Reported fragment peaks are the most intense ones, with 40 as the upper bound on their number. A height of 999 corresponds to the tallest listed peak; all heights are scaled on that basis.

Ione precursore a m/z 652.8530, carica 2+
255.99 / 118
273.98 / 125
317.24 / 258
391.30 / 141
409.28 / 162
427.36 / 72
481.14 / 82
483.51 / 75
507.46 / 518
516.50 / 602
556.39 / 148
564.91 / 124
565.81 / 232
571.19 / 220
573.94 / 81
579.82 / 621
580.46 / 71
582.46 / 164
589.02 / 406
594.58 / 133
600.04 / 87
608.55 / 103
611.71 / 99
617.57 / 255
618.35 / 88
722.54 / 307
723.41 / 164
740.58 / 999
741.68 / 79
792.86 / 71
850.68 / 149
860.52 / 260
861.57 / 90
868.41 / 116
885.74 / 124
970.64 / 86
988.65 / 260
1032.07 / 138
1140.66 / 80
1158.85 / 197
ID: ASDYKSAHKGLK (confidence 0.99)
Mods: none
Elemental formula: C57H93N17O18
Monoisotopic mass: 1303.6884 Da
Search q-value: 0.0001
Protein: Myelin basic protein (MBP, P02687)
Location: 130-141
Taxon: Bos taurus
Fragment ions: 317.24: y3, 582.46: y5, 740.58: y7, 868.41: y8, 516.50: y9++, 573.94: y10++, 617.57: y11++, 273.98: b3, 860.52: b8, 988.65: b9, 1158.85: b11, 579.82: b11++, 427.36: y4-H2O, 850.68: y8-H2O, 507.46: y9-H2O++, 608.55: y11-H2O++, 970.64: b9-H2O, 1140.66: b11-H2O, 409.28: a4, 741.68: y7 isotope, 861.57: b8 isotope

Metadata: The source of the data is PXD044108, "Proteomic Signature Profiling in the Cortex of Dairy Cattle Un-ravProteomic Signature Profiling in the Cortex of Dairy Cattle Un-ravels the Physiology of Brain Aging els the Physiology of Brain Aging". The material is from Bos taurus. Recorded for this sample: material: brain cortex; health: healthy; treatment: adult (7-12 years). Proteins were subjected to digestion with trypsin. Which instrument and fragmentation? LTQ Orbitrap and CID. Fragment m/z values are accurate only to about 0.5.